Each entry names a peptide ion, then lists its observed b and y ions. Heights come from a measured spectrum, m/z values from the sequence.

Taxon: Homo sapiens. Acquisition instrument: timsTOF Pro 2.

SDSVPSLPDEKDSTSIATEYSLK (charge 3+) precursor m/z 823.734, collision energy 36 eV
1134.068 / 67% "y21++", 1041.018 / 100% "y19++",
1011.536 / 63% "y9", 992.492 / 72% "y18++",
924.504 / 48% "y8", 892.433 / 90% "y16++",
829.891 / 64% "b16++", 811.420 / 78% "y7",
773.349 / 76% "b15++", 740.383 / 50% "y6",
729.833 / 86% "b14++", 686.336 / 56% "b7",
639.335 / 59% "y5", 573.251 / 20% "b6",
510.292 / 53% "y4", 462.755 / 65% "y8++",
389.167 / 70% "b4", 347.229 / 85% "y3",
290.098 / 63% "b3"

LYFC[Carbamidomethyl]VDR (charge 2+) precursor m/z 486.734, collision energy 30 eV
859.377 / 52% "y6", 696.313 / 100% "y5",
549.245 / 73% "y4", 424.223 / 12% "b3",
389.214 / 30% "y3", 277.155 / 23% "b2"

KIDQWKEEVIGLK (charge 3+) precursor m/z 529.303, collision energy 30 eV
1057.531 / 18% "b8", 787.456 / 40% "y7",
672.862 / 42% "y11++", 658.413 / 54% "y6",
551.319 / 72% "y9++", 529.269 / 71% "b8++",
485.272 / 100% "b4", 430.302 / 56% "y4",
400.227 / 30% "b6++", 357.213 / 34% "b3"

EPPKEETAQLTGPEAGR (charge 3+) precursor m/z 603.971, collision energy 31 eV
928.485 / 41% "y9", 882.420 / 36% "b8",
800.426 / 56% "y8", 687.342 / 73% "y7",
612.809 / 87% "b11++", 586.294 / 100% "y6",
529.273 / 65% "y5", 441.714 / 88% "b8++"

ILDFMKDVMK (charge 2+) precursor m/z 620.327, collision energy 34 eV
1126.563 / 72% "y9", 1013.479 / 66% "y8",
898.453 / 100% "y7", 751.384 / 61% "y6",
620.344 / 90% "y5", 620.311 / 87% "b5",
492.249 / 95% "y4", 227.175 / 76% "b2"

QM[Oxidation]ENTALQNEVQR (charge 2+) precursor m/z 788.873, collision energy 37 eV
1301.644 / 45% "y11", 1175.500 / 72% "b10",
1172.602 / 30% "y10", 1058.559 / 30% "y9",
957.511 / 39% "y8", 886.474 / 4% "y7",
773.390 / 100% "y6", 691.272 / 56% "b6",
645.331 / 45% "y5", 519.187 / 22% "b4",
402.246 / 59% "y3"

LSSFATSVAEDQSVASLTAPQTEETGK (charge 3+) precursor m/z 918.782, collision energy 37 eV
1431.733 / 19% "y14", 1332.664 / 29% "y13",
1323.606 / 32% "b13", 1261.627 / 45% "y12",
1174.595 / 15% "y11", 1160.561 / 49% "y23++",
1061.511 / 31% "y10", 993.489 / 33% "b10",
960.463 / 34% "y9", 889.426 / 97% "y8",
881.429 / 40% "y17++", 864.446 / 40% "b9",
793.409 / 40% "b8", 792.373 / 24% "y7",
759.886 / 41% "y15++", 694.341 / 48% "b7",
666.836 / 37% "y13++", 664.315 / 25% "y6",
631.317 / 70% "y12++", 607.309 / 39% "b6",
587.801 / 39% "y11++", 563.267 / 52% "y5",
506.261 / 42% "b5", 480.735 / 53% "y9++",
445.217 / 100% "y8++", 435.224 / 48% "b4",
434.225 / 41% "y4", 305.182 / 34% "y3"

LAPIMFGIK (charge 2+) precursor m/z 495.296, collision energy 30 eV
876.501 / 34% "y8", 805.464 / 73% "y7",
708.411 / 96% "y6", 595.327 / 100% "y5",
464.287 / 82% "y4", 317.218 / 46% "y3",
260.197 / 40% "y2"

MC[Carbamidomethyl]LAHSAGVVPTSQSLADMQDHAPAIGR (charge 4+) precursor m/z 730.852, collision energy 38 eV
1210.563 / 27% "y11", 1095.536 / 49% "y10",
1026.486 / 64% "b10", 964.496 / 29% "y9",
947.957 / 42% "y18++", 927.418 / 59% "b9",
899.431 / 100% "y17++", 848.907 / 39% "y16++",
836.437 / 35% "y8", 828.349 / 64% "b8",
805.391 / 47% "y15++", 741.362 / 70% "y14++",
721.410 / 45% "y7", 700.291 / 45% "b6",
697.846 / 53% "y13++", 641.304 / 47% "y12++",
613.258 / 23% "b5", 605.785 / 40% "y11++",
584.352 / 34% "y6", 513.314 / 91% "y5",
476.200 / 41% "b4", 414.678 / 60% "b8++",
405.162 / 39% "b3"

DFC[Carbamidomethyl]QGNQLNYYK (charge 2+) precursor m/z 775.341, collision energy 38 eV
1287.579 / 30% "y10", 1240.505 / 31% "b10",
1127.548 / 20% "y9", 1077.442 / 18% "b9",
999.489 / 60% "y8", 963.399 / 31% "b8",
942.468 / 40% "y7", 850.315 / 46% "b7",
828.425 / 28% "y6", 722.256 / 39% "b6",
700.366 / 100% "y5", 608.213 / 44% "b5",
587.282 / 65% "y4", 551.192 / 24% "b4",
473.239 / 27% "y3", 423.133 / 75% "b3",
263.103 / 31% "b2"

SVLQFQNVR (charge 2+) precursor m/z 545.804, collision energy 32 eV
1003.568 / 9% "y8", 904.500 / 45% "y7",
791.416 / 100% "y6", 663.357 / 90% "y5",
575.319 / 18% "b5", 516.289 / 28% "y4",
388.230 / 23% "y3", 274.187 / 16% "y2"